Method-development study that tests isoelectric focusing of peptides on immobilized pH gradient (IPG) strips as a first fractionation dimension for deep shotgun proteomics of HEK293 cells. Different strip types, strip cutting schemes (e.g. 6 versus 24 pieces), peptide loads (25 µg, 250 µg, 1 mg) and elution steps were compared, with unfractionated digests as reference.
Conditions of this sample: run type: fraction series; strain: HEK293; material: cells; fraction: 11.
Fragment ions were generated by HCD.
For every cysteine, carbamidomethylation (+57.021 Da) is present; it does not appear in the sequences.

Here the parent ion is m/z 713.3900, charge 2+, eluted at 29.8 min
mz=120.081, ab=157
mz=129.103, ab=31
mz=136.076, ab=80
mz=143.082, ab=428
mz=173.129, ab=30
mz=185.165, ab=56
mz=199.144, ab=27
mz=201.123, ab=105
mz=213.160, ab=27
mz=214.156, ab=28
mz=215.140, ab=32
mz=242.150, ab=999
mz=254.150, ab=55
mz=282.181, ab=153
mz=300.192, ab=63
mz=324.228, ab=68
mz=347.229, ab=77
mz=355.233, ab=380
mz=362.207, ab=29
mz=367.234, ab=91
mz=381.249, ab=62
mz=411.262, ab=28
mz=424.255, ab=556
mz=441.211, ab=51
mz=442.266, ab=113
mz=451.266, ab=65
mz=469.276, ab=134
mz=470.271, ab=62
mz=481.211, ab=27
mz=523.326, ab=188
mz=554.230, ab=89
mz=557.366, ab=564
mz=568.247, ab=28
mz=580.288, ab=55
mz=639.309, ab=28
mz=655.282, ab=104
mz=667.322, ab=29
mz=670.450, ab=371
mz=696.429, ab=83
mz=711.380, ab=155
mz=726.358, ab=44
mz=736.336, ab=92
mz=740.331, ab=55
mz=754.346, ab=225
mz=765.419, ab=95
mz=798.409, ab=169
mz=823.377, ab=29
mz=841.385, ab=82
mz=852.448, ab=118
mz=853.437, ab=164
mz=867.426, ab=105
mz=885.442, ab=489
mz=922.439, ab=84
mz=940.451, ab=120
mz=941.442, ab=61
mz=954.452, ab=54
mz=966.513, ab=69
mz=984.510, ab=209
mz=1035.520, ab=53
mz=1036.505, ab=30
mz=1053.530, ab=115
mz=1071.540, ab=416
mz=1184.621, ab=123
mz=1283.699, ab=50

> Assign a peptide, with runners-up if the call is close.
[Carbamyl]-VVLSVSSGGQHTVL (99%)

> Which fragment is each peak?
b1 at 143.082, int(LS-28) at 173.129, int(LS) at 201.123, y2-18 at 213.160, a2 at 214.156, b2 at 242.150, int(VLS-18) at 282.181, int(VLS) at 300.192, b3 at 355.233, b4-18 at 424.255, b4 at 442.266, y4-18 at 451.266, y4 at 469.276, b5-18 at 523.326, y7 at 711.380, y8 at 798.409, y9-18 at 867.426, y9 at 885.442, y10 at 984.510, y11-18 at 1053.530, y11 at 1071.540, y12 at 1184.621, y13 at 1283.699